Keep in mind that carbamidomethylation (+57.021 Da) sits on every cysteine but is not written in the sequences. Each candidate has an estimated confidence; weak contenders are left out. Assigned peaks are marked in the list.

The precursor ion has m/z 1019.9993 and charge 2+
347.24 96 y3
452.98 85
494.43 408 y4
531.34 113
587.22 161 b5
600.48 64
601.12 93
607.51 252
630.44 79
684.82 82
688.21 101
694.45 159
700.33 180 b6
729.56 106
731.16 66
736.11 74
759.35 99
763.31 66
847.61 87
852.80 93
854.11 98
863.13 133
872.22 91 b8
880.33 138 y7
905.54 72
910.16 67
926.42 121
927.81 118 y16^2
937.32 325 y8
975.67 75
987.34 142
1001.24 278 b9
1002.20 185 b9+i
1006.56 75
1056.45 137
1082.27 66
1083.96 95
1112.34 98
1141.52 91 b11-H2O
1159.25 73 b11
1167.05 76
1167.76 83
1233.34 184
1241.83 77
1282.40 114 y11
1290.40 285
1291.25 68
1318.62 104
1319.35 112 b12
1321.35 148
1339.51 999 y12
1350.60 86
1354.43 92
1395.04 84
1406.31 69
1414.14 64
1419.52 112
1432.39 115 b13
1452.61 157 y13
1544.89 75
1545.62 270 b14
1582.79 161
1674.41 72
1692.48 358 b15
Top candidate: IAECLIGDETGCILFTAR
Chance of being right: 99%
Molecular formula: C87H143N23O29S2; Calculated monoisotopic mass: 2037.9863 Da; Precursor mass error: -1.1 ppm; Matched intensity: 48%; Bonds covered: 12 of 17

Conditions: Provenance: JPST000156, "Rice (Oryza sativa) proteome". The specimen is from Oryza sativa. Sample conditions: material: undifferentiated cultured cells; extract: tryptic digest; fraction: IEF fraction 1. Digestion of the proteins employed trypsin. What were the spectra measured on? LTQ Orbitrap. MS2 resolution: low (0.5 m/z tolerance).